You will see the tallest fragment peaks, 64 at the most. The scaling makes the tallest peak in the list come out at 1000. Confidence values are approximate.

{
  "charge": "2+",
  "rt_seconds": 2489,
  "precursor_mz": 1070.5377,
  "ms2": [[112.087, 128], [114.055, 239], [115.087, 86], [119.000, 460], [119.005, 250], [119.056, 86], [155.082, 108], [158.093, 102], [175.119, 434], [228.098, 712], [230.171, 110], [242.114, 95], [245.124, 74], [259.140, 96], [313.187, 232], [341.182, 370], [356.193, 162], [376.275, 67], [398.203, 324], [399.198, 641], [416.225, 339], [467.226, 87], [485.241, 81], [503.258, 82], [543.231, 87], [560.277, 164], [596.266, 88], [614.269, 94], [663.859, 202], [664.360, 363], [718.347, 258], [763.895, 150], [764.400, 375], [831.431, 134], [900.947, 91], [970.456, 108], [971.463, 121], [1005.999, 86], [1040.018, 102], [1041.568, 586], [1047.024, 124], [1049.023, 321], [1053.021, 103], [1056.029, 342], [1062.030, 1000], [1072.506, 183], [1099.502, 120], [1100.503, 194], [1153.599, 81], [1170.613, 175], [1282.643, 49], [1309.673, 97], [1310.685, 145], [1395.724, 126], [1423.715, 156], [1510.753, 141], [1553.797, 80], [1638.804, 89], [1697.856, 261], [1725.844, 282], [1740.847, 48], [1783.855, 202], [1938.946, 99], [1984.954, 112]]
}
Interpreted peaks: 175.119 -> y1 +R, 416.225 -> y4 +PGS, 503.258 -> y5 +S, 560.277 -> y6 +G, 718.347 -> y8 +GT, 831.431 -> y9 +L, 1041.568 -> y11 +PL, 1170.613 -> y12 +E, 663.859 -> y13++ +R, 763.895 -> y15++ +AE, 114.055 -> b1 +[Acetyl]-A, 228.098 -> b2 +N, 341.182 -> b3 +L, 398.203 -> b4 +G, 970.456 -> b9, 1099.502 -> b10 +E, 158.093 -> y1-NH3, 245.124 -> y2-NH3, 399.198 -> y4-NH3, 1309.673 -> y13-NH3, 1638.804 -> y16-NH3, 1725.844 -> y17-NH3, 467.226 -> b5-H2O, 596.266 -> b6-H2O, 313.187 -> a3, 1062.030 -> prec-NH3++, 155.082 -> int(PG), 242.114 -> int(GSP), 112.087 -> imm. R-NH3, 971.463 -> b9 iso1, 1310.685 -> y13-NH3 iso1
Leading candidate: [Acetyl]-ANLGSEAEREPLLGTGSPGSR
Est. probability: 0.99
PTMs: acetylation on the N-terminus; Chemical formula: C88H146N28O34; Error: +2.4 ppm; Intensity explained: 60%; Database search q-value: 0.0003; Organism: Rattus norvegicus; Residues whose order the peaks leave open: S5-E6, A7-E8, P11-L12, G14-T15, P18-S20

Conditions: The sample was taken from Rattus norvegicus. The protein sample was treated with trypsin for digestion. These are HCD spectra acquired on Q Exactive.